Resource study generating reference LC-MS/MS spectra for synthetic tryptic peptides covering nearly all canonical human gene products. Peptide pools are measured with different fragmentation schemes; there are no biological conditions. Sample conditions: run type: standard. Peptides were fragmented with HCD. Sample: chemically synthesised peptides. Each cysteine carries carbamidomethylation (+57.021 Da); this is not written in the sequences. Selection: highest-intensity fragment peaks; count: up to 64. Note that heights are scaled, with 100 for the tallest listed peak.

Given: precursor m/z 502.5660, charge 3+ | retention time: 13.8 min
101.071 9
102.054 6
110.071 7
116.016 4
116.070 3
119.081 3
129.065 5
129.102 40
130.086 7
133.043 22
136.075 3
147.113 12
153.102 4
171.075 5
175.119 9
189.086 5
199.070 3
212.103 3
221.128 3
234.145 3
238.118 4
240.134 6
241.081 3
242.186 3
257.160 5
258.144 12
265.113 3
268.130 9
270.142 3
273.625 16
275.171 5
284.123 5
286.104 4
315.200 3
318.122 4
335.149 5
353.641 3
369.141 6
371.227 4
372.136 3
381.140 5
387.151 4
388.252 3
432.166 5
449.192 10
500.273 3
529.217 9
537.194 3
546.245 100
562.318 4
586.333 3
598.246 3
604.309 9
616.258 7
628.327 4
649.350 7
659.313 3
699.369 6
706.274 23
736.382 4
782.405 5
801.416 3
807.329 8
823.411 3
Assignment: LKEEQATCPNCR (98%)
Monoisotopic mass: 1504.6762 Da
Intensity explained: 58%
Observed mass: 1504.676 Da
Order not fixed by the main ion series: L1-K2
Annotation:
| m/z | ion |
|---|---|
| 101.071 | Q immonium |
| 102.054 | E immonium |
| 133.043 | C(cam) immonium |
| 175.119 | y1 |
| 212.103 | internal-PN |
| 240.134 | internal-KE-18 |
| 242.186 | b2 |
| 258.144 | internal-KE |
| 265.113 | y4-17(2+) |
| 273.625 | y4(2+) |
| 318.122 | y2-17 |
| 335.149 | y2 |
| 353.641 | y5(2+) |
| 369.141 | internal-EEQ-18 |
| 371.227 | b3 |
| 372.136 | internal-CPN |
| 387.151 | internal-EEQ |
| 432.166 | y3-17 |
| 449.192 | y3 |
| 500.273 | b4 |
| 529.217 | y4-17 |
| 546.245 | y4 |
| 628.327 | b5 |
| 699.369 | b6 |
| 706.274 | y5 |
| 782.405 | b7-18 |
| 807.329 | y6 |